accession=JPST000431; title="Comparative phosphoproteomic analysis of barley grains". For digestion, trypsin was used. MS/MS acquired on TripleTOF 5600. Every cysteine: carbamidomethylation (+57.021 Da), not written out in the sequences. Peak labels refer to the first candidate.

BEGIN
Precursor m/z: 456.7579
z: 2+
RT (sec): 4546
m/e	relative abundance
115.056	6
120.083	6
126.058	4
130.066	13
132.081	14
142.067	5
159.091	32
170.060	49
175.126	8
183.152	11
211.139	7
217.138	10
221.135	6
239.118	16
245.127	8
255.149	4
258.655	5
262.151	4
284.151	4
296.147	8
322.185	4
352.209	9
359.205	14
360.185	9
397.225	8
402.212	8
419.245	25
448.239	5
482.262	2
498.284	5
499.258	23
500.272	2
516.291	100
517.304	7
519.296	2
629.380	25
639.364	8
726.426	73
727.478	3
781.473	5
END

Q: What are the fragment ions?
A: y2+ +FR 322.185; y3+ +P 419.245; y4+ +P 516.291; y5+ +L 629.380; y6+ +P 726.426; b3+ +WPL 397.225; y3-NH3+ 402.212; y4-H2O+ 498.284; y4-NH3+ 499.258; prec-NH3++ 448.239; internal PF 245.127; imm F 120.083; imm W 159.091

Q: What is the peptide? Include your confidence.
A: WPLPPFR
Conf.: secure, 99%